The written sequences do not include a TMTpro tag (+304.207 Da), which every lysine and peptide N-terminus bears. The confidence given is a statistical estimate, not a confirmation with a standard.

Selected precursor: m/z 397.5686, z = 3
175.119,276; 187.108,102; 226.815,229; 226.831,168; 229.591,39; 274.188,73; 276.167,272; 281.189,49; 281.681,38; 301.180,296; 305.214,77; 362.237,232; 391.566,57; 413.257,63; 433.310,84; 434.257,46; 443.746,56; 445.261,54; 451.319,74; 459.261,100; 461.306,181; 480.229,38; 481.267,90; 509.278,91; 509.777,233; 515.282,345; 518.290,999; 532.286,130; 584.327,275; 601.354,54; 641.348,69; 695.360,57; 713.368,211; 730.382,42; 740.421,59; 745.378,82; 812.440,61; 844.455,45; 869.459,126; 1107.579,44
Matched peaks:
301.180: y5++
175.119: y1+
584.327: y5-NH3+
362.237: b1+
713.368: y6-NH3+
461.306: b2+
459.261: b6++
433.310: a2+
305.214: intact tag
274.188: y2+
812.440: y7-NH3+
391.566: precursor-H2O+++
601.354: y5+
Proposed sequence: GVEGNRVR
Match confidence: 0.99
Formula: C43[13C]7H88N16[15N]2O15
Precursor error: -1.0 ppm
Share of listed intensity explained: 35%
Backbone bonds with an ion: 5 of 7
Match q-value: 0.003

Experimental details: The protease here was trypsin. Measured on Orbitrap Fusion Lumos.